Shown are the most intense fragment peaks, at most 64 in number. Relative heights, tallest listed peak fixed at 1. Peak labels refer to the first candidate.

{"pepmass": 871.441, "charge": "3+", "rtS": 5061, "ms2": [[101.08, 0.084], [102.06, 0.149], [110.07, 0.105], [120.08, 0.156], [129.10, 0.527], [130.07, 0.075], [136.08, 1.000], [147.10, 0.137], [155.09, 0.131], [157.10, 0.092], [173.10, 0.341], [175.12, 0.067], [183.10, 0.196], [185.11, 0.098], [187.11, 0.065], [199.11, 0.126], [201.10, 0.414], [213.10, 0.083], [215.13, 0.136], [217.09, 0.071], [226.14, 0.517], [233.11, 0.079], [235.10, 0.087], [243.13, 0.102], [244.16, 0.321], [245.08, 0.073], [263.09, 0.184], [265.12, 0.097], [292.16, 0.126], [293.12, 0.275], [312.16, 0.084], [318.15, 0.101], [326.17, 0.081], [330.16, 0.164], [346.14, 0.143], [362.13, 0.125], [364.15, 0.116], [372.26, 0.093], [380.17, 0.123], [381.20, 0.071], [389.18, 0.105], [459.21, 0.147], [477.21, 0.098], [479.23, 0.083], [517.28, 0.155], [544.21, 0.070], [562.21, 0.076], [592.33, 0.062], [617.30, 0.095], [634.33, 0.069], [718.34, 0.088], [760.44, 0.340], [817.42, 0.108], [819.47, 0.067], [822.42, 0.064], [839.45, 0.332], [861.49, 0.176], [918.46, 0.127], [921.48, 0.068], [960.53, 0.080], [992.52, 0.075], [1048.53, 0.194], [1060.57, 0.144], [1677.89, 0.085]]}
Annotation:
m/z 372.26: y3
m/z 760.44: y6
m/z 861.49: y7
m/z 1677.89: y14
m/z 839.45: y14++
m/z 960.53: y16++
m/z 1060.57: y18++
m/z 364.15: b3
m/z 129.10: y1-H2O
m/z 346.14: b3-H2O
m/z 562.21: b5-H2O
m/z 102.06: a1
m/z 312.16: int(ESI-H2O)
m/z 330.16: int(ESI)
m/z 389.18: int(PQY)
m/z 459.21: int(ESIE)
m/z 517.28: int(PQYK)
m/z 718.34: int(PKFEDT)
m/z 120.08: imm F
m/z 136.08: imm Y
Proposed peptide: EAYESIEIPKFEDTVTPQYKPK
How sure: probable
Chemical formula: C120H182N26O39
Backbone bonds with an ion: 7 of 21
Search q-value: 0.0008
Neutral mass: 2611.301 Da

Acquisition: Taxonomy: Solanum tuberosum. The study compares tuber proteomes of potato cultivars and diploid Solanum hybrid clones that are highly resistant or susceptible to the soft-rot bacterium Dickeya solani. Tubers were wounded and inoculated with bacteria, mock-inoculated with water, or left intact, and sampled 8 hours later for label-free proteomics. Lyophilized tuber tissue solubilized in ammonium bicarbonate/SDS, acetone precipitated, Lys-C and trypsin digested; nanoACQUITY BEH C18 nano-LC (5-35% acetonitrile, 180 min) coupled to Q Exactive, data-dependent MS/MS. The peptides come from proteins digested with trypsin. Instrument | Q Exactive.